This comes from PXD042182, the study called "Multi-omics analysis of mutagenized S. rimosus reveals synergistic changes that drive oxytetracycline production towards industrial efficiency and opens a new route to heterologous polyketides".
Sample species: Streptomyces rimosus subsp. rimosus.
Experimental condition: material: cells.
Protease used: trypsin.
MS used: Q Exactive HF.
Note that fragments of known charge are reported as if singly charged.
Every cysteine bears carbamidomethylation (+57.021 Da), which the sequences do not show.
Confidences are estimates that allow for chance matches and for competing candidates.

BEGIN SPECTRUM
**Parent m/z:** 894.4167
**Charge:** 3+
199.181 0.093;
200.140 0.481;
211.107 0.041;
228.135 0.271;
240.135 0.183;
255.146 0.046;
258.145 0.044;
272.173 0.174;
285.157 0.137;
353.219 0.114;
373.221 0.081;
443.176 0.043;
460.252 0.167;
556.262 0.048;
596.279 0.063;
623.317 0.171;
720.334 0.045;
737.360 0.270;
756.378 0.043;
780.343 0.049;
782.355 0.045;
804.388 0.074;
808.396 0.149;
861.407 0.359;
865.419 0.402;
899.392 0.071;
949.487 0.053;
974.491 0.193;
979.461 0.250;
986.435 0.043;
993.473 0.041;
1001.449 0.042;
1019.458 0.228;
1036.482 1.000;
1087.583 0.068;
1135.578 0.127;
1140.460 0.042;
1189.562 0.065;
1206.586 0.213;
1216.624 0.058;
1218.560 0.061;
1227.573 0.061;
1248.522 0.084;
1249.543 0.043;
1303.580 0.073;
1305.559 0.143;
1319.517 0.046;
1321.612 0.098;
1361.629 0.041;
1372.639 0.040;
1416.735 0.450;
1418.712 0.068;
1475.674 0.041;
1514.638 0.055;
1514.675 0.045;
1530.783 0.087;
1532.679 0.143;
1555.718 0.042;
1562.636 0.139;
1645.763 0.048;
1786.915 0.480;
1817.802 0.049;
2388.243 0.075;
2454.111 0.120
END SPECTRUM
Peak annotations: 200.140 a2 | 211.107 b2-NH3 | 228.135 b2 | 255.146 y2-NH3 | 272.173 y2 | 285.157 b3 | 373.221 y3 | 460.252 y4 | 623.317 y5 | 720.334 y6-NH3 | 737.360 y6 | 808.396 y7 | 865.419 y8 | 979.461 y9 | 1019.458 y10-NH3 | 1036.482 y10 | 1189.562 y12-NH3 | 1206.586 y12 | 1218.560 y23-H2O++ | 1321.612 y13 | 1514.675 b14-H2O | 1532.679 b14 | 1555.718 y15 | 1645.763 b15 | 1817.802 y17 | 2454.111 y23
Best candidate: NLGLNNTHFDSFDGIGNGANYSTPR
Confidence: 99%
Modifications: none
Error: +0.6 ppm
Share of listed intensity explained: 56%
Protein match: D-alanyl-D-alanine carboxypeptidase (SRIMR7_00835, A0ABY3YSP0)
Taxon: Streptomyces rimosus